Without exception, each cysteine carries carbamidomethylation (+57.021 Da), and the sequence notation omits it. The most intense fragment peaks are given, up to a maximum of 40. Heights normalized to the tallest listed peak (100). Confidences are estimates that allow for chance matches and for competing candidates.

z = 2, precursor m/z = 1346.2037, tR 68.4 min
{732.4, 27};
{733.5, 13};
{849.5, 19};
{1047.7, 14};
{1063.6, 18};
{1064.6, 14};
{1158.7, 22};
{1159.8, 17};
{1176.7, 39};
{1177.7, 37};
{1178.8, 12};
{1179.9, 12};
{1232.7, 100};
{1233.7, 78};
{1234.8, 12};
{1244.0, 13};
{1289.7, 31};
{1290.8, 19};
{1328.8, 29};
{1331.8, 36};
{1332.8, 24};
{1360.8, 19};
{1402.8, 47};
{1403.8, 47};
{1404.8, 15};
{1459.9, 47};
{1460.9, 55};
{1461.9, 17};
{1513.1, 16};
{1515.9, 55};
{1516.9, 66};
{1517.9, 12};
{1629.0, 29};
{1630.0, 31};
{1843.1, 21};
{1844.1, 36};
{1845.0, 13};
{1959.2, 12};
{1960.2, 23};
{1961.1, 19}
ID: YEKLEADTLILAVGQEADTSFLHK (confidence 90%)
Modifications: none
Theoretical neutral mass: 2690.3803 Da
Precursor error: +4.7 ppm
Backbone bonds with an ion: 9 of 23
Identified fragments:
732.4,y6
1047.7,y9
1232.7,y11
1331.8,y12
1402.8,y13
1515.9,y14
1629.0,y15
1843.1,y17
849.5,b7
1063.6,b9
1176.7,b10
1289.7,b11
1360.8,b12
1459.9,b13
1516.9,b14
1960.2,b18
1158.7,b10-H2O
733.5,y6+i
1064.6,b9+i
1233.7,y11+i
1290.8,b11+i
1332.8,y12+i
1403.8,y13+i
1517.9,b14+i
1630.0,y15+i
1961.1,b18+i

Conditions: The sample was obtained from Cutibacterium granulosum DSM 20700. Digestion of the proteins employed trypsin. Instrument used: Orbitrap Fusion Lumos. Fragmentation used: CID. Fragment tolerance: 0.5 m/z.